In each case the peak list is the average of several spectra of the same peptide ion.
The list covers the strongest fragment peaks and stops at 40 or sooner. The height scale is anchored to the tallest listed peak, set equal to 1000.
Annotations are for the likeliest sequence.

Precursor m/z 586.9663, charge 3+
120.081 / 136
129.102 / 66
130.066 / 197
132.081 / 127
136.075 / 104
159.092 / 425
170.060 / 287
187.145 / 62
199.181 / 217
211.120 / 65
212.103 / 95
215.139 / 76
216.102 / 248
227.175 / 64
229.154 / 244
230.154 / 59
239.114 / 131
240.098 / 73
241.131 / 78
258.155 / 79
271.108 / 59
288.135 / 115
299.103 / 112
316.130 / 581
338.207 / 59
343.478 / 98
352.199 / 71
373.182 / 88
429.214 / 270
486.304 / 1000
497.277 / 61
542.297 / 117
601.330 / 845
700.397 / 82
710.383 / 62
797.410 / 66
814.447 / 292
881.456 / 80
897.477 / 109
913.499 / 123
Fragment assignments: 229.154 [y2]; 486.304 [y4]; 601.330 [y5]; 700.397 [y6]; 814.447 [y7]; 316.130 [b2]; 429.214 [b3]; 542.297 [b4]; 797.410 [y7-NH3]; 897.477 [y8-CH4SO]; 881.456 [b7-CH4SO]; 288.135 [a2]; 199.181 [int. LL-CO]; 227.175 [int. LL]; 258.155 [int. TR]; 373.182 [int. DTR]; 159.092 [immonium W]; 230.154 [y2 M+1]
Best match: WELLQQM[Oxidation]NVDTRPI - 99%
Bonds covered: 8 of 13

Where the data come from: The sample was taken from Homo sapiens. Fragmentation by HCD.